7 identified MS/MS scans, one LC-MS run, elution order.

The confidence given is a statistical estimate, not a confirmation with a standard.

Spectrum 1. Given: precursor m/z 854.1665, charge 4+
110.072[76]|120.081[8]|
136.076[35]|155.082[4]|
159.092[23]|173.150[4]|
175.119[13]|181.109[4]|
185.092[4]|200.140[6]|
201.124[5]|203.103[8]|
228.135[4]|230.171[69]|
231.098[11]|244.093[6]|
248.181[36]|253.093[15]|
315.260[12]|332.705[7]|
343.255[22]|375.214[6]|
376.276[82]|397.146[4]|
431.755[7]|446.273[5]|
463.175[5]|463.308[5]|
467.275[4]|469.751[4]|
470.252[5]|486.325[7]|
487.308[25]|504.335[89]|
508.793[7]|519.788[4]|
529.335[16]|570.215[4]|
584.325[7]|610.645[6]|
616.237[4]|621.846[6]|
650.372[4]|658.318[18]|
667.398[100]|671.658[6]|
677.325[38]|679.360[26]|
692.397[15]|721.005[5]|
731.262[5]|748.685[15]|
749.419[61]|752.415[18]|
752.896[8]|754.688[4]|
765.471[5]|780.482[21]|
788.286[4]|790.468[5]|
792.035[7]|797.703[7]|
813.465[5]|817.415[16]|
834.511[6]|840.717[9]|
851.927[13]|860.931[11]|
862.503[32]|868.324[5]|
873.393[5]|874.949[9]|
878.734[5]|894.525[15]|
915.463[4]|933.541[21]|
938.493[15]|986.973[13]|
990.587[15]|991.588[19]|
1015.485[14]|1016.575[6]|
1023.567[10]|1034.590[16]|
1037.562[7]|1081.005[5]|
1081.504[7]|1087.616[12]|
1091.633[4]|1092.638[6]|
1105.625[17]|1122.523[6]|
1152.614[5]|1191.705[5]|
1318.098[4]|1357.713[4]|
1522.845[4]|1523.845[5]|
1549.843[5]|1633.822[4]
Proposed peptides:
- (+229.16)-IWYGIATAHDFESHDGMTEENLYQK(+229.16) (0.99)
Calculated monoisotopic mass: 3412.6440 Da
Ion assignments:
immonium H	110.07
immonium F	120.08
immonium Y	136.08
immonium W	159.09
int. NL-CO	200.14
int. TE-CO	203.10
int. NL	228.14
cleaved tag	230.17
int. TE	231.10
int. EN	244.09
int. HD	253.09
a1	315.26
b1	343.26
y1	376.28
int. SHDG	397.15
y2-H2O	486.33
y2-NH3	487.31
y2	504.34
b2	529.34
b9++	621.85
y3-NH3	650.37
b15+++	658.32
y3	667.40
b16+++	677.33
b10++	679.36
b3	692.40
b17+++	721.01
b4	749.42
b11++	752.90
b18+++	754.69
y4	780.48
b19+++	797.70
b12++	817.42
a5	834.51
b20+++	840.72
b13-H2O++	851.93
b13++	860.93
b5	862.50
b21+++	878.73
y5	894.53
b6	933.54
b15++	986.97
b16++	1015.49
b7-H2O	1016.58
y6	1023.57
b7	1034.59
b17++	1081.01
b17++ 13C	1081.50
b8-H2O	1087.62
b8	1105.63
b18-H2O++	1122.52
y7	1152.61
b10	1357.71
b12	1633.82

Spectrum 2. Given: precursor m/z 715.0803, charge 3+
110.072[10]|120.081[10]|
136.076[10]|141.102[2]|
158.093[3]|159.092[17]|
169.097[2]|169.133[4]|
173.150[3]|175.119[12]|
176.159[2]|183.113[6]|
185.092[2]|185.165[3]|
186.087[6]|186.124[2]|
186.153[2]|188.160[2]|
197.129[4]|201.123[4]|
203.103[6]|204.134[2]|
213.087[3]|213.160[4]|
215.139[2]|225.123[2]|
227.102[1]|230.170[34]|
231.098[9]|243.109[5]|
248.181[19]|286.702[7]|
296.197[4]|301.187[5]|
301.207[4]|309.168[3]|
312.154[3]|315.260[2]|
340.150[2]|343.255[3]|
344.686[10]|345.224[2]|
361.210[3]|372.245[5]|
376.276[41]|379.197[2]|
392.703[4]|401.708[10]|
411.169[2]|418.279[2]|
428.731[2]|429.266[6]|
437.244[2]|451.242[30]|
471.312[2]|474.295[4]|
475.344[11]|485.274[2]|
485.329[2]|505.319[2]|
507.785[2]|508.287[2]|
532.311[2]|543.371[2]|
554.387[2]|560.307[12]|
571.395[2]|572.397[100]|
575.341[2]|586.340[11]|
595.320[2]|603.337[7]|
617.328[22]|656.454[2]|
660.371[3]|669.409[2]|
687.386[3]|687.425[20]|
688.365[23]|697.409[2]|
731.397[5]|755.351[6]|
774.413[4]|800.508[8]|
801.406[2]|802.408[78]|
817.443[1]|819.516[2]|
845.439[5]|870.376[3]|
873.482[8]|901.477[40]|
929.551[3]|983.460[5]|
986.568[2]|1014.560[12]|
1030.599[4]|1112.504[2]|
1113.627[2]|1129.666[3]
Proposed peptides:
- (+229.16)-AAGMGANVIVTEIDPVK(+229.16) (0.99)
Calculated monoisotopic mass: 2142.2124 Da
Ion assignments:
int. AN-CO	158.09
int. PV-CO	169.13
int. VT-H2O	183.11
int. DP-CO	185.09
int. VI-CO	185.17
int. AN	186.09
int. PV	197.13
int. VT	201.12
int. TE-CO	203.10
int. DP	213.09
int. VI	213.16
cleaved tag	230.17
int. TE	231.10
int. GAN	243.11
y3++	286.70
b1	301.21
int. DPV	312.15
b2	372.25
y1	376.28
b3	429.27
y2	475.34
a4	532.31
y3-H2O	554.39
b4	560.31
y3	572.40
b5	617.33
a6	660.37
y4-H2O	669.41
y4	687.43
b6	688.37
a7	774.41
y5	800.51
b7	802.41
a8	873.48
b8	901.48
y6	929.55
a9	986.57
b9	1014.56
y7	1030.60
b10	1113.63
y8	1129.67

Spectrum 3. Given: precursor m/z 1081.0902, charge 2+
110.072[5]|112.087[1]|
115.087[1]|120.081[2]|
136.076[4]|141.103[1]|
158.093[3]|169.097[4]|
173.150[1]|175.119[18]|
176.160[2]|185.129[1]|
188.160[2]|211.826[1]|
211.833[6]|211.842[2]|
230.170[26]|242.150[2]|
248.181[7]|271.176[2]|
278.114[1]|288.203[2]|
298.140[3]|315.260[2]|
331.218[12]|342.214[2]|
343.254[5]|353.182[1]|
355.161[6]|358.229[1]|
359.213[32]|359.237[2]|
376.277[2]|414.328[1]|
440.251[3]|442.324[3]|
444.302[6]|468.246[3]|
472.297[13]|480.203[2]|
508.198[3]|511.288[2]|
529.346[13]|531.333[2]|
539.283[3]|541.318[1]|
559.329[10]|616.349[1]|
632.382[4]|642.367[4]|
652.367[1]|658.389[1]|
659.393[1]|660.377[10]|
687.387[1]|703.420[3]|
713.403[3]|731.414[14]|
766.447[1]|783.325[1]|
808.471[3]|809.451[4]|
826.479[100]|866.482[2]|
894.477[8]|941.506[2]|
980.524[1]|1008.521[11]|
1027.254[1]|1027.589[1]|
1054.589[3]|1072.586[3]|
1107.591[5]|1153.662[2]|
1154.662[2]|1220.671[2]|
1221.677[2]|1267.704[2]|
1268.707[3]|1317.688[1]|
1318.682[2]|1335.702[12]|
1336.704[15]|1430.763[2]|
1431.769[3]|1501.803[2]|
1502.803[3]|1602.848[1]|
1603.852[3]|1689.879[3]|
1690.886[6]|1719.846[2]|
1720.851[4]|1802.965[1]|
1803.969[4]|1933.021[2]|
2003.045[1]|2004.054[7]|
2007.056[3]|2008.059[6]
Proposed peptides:
- (+229.16)-EISTAYNVLDPAEGIALR (0.99)
Calculated monoisotopic mass: 2160.1629 Da
Ion assignments:
immonium R-NH3	112.09
immonium Y	136.08
int. PA-CO	141.10
y1-NH3	158.09
int. PA	169.10
y1	175.12
int. IA	185.13
cleaved tag	230.17
int. GIA	242.15
y2-NH3	271.18
int. YN	278.11
y2	288.20
int. PAE	298.14
a1	331.22
y3-NH3	342.21
int. PAEG	355.16
b1	359.21
y3	359.24
a2	444.30
int. PAEGI	468.25
b2	472.30
y5	529.35
a3	531.33
int. PAEGIA	539.28
b3-H2O	541.32
b3	559.33
a4	632.38
b4-H2O	642.37
y6	658.39
b4	660.38
a5	703.42
b5-H2O	713.40
b5	731.41
y8-H2O	808.47
y8-NH3	809.45
y8	826.48
a6	866.48
b6	894.48
y9	941.51
a7	980.52
b7	1008.52
y10	1054.59
prec-NH3++	1072.59
b8	1107.59
y11	1153.66
y11 13C	1154.66
b9	1220.67
b9 13C	1221.68
y12	1267.70
y12 13C	1268.71
b10-H2O	1317.69
b10-NH3	1318.68
b10	1335.70
b10 13C	1336.70
y13	1430.76
y13 13C	1431.77
y14	1501.80
y14 13C	1502.80
y15	1602.85

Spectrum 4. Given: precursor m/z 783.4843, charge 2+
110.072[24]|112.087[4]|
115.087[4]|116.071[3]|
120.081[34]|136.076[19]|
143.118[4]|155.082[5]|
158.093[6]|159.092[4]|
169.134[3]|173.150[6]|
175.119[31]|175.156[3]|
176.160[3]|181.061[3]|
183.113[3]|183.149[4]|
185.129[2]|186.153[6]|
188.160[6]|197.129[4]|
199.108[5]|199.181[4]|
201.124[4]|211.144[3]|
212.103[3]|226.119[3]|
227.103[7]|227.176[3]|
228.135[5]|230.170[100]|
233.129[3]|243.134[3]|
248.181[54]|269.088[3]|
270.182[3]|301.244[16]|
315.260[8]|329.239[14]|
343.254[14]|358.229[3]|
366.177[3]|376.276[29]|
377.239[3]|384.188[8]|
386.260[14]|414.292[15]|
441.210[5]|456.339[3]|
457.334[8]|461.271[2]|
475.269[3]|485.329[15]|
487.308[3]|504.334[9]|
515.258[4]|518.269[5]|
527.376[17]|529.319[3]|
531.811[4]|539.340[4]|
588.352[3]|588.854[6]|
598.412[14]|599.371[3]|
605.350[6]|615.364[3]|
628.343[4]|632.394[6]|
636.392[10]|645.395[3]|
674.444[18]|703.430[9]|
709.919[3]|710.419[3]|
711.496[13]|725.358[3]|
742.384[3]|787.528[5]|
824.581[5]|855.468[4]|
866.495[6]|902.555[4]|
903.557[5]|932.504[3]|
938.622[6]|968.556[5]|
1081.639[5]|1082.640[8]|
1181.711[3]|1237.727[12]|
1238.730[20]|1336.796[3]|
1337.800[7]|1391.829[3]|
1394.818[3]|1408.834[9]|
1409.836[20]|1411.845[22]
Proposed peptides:
- (+229.16)-VGVLLLNLGGPER (0.99)
Calculated monoisotopic mass: 1564.9504 Da
Ion assignments:
immonium R-NH3	112.09
y1-NH3	158.09
y1	175.12
int. GGP	212.10
int. LGG	228.14
cleaved tag	230.17
int. GVL	270.18
a1	301.24
b1	329.24
y3-NH3	384.19
b2	386.26
y4-NH3	441.21
a3	457.33
b3	485.33
y5	515.26
b4	598.41
y6	628.34
b5	711.50
y7-NH3	725.36
y7	742.38
b6	824.58
y8	855.47
b7	938.62
y9	968.56
y10	1081.64
y12	1237.73
Looks chimeric with: (+229.16)-LAIFIDGNNM(+15.99)FYAQQK(+229.16) (3+, m/z 783.09): y1 376.28, b2 414.29, y2 504.33, b3 527.38, y3 632.39, b4 674.44, y4 703.43, b5 787.53, y5 866.50, b6 902.56

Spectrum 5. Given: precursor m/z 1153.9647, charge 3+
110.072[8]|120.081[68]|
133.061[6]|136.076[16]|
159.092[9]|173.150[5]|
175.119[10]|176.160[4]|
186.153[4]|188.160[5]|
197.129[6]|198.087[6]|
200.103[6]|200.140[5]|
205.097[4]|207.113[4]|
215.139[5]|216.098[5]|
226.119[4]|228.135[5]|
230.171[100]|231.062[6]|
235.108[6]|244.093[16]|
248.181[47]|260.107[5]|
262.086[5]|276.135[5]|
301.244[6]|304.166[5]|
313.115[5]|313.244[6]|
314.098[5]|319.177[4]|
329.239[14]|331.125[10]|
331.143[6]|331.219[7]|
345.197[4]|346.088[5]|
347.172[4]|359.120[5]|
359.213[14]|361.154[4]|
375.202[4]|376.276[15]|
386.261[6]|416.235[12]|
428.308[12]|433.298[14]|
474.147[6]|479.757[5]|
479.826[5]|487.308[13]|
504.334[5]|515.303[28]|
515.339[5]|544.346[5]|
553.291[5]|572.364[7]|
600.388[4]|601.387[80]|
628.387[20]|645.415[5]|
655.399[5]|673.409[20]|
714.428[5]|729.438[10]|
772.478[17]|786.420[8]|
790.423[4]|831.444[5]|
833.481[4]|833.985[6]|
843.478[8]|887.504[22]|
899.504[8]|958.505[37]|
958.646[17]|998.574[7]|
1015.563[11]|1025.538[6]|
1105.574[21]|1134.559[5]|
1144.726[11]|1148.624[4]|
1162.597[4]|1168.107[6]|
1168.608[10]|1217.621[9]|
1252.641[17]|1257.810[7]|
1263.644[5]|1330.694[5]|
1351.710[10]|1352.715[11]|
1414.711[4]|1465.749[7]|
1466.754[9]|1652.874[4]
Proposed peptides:
- (+229.16)-EGVLTNDFFVNLTDMNYLWK(+229.16)PAGK(+229.16) (0.99)
Calculated monoisotopic mass: 3458.8517 Da
Ion assignments:
immonium F	120.08
immonium Y	136.08
immonium W	159.09
int. LT-H2O	197.13
int. TN-H2O	198.09
int. NL-CO	200.14
int. LT	215.14
int. TN	216.10
int. PAG	226.12
int. NL	228.14
cleaved tag	230.17
int. TND-H2O	313.12
int. TND	331.13
a1	331.22
b1	359.21
y1	376.28
b2	416.24
y2	433.30
y5++	479.83
a3	487.31
y3	504.33
b3	515.30
int. WK(+229.16)	544.35
a4	600.39
y4	601.39
b4	628.39
b5	729.44
y10++	833.48
y10++ 13C	833.99
b6	843.48
b7	958.51
y5	958.65
b8	1105.57
y6	1144.73
b9	1252.64
y7	1257.81
b10	1351.71
b10 13C	1352.72
b11	1465.75
b11 13C	1466.75

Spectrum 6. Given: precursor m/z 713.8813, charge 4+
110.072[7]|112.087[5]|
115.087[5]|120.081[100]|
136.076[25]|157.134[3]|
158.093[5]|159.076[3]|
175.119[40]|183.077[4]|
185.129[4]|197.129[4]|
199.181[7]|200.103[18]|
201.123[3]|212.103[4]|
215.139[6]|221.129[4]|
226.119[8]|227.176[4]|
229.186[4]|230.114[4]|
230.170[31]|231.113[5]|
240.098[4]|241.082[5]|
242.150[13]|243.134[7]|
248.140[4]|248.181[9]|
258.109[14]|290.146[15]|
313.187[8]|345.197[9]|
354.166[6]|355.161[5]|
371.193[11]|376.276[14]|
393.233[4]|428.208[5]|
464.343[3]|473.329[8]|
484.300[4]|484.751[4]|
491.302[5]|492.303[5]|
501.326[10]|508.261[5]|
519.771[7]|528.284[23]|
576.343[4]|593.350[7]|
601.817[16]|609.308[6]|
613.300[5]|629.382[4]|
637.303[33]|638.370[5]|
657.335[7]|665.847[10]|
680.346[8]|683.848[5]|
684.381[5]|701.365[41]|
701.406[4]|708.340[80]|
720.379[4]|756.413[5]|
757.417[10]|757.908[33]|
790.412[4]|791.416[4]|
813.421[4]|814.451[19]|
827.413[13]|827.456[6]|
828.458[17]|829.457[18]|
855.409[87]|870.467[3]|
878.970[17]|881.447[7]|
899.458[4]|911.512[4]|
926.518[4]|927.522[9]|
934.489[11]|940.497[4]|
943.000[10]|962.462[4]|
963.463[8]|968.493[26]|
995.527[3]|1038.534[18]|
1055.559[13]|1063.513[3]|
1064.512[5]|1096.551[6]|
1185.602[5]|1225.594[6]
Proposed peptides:
- (+229.16)-DYEAFLQELIAQFPQEAEGIRR (0.90)
Calculated monoisotopic mass: 2851.4707 Da
Ion assignments:
immonium R-NH3	112.09
immonium F	120.08
immonium Y	136.08
int. IA-CO	157.13
y1-NH3	158.09
y1	175.12
int. IA	185.13
int. LI-CO	199.18
int. AQ	200.10
int. EL-CO	215.14
int. PQ	226.12
int. LI	227.18
int. QE-CO	230.11
cleaved tag	230.17
int. QE-H2O	240.10
int. LQ	242.15
int. EL	243.13
int. QE	258.11
int. IAQ	313.19
b1	345.20
int. PQE	355.16
int. LQE	371.19
y4-NH3	484.30
y4	501.33
b2	508.26
y9-NH3++	519.77
y9++	528.28
y10++	601.82
a3	609.31
b3	637.30
y11-NH3++	657.34
y11++	665.85
a4	680.35
y6-NH3	684.38
y12++	701.37
y6	701.41
b4	708.34
y13++	757.91
y7-NH3	813.42
y14++	814.45
a5	827.41
b5	855.41
y15++	878.97
y16-NH3++	934.49
y8-H2O	940.50
y16++	943.00
b6	968.49
y9-NH3	1038.53
y9	1055.56
b7	1096.55
y10-NH3	1185.60
b8	1225.59
Looks chimeric with: (+229.16)-YVTYAVFTGDASILDDR (3+, m/z 712.37): y2 290.15, b2 492.30, b3 593.35, b4 756.41, b5 827.46, b6 926.52

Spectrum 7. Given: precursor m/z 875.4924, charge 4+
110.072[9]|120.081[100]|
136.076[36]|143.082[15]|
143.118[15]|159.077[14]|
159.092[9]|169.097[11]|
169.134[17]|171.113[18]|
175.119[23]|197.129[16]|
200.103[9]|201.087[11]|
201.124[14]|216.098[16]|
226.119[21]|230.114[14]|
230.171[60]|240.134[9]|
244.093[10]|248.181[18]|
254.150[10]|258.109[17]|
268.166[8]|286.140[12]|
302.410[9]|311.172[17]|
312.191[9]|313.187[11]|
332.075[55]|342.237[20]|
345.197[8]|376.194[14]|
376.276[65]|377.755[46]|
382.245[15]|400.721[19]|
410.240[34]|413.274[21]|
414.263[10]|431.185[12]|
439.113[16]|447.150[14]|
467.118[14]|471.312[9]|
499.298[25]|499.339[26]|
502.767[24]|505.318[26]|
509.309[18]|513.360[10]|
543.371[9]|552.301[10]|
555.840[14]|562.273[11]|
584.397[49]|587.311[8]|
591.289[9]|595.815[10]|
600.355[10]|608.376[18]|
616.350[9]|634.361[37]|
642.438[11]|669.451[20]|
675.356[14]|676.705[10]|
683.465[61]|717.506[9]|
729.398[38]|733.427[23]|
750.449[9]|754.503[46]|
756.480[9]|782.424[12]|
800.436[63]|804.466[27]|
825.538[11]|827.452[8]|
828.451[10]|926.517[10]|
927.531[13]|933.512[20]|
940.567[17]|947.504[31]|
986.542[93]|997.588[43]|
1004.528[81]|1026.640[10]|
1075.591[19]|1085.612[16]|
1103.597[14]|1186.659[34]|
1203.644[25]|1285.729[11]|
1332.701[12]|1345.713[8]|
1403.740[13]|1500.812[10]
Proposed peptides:
- (+229.16)-IVAAVAADGLASDVFGAAGLSQVTVPTLIWGGSR (0.90)
Calculated monoisotopic mass: 3497.9085 Da
Ion assignments:
immonium F	120.08
immonium W	159.09
y1	175.12
int. GAA	200.10
cleaved tag	230.17
int. ADG	244.09
int. AAD	258.11
int. DGL	286.14
int. PTL	312.19
int. AAVA	313.19
y4	376.19
b3	513.36
y5	562.27
b4	584.40
y12-H2O++	634.36
y6	675.36
b5	683.47
b6	754.50
b7	825.54
y16-NH3++	827.45
b8	940.57
y9	986.54
b9	997.59
y10	1085.61
y11	1186.66
y12	1285.73
y14	1500.81

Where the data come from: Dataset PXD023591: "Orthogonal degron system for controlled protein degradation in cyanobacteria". Sample species: Synechococcus elongatus PCC 7942 = FACHB-805. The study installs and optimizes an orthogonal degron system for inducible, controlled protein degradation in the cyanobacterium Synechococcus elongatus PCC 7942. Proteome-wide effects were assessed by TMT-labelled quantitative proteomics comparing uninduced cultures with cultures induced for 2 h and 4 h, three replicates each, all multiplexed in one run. Acetone precipitation, TFE-assisted reduction/alkylation, trypsin/LysC digestion, C18 StageTip cleanup, TMT labelling and pooling; nanoLC C18 125-min gradient on Q Exactive HF-X, top-15 HCD DDA. The proteins had been digested by trypsin.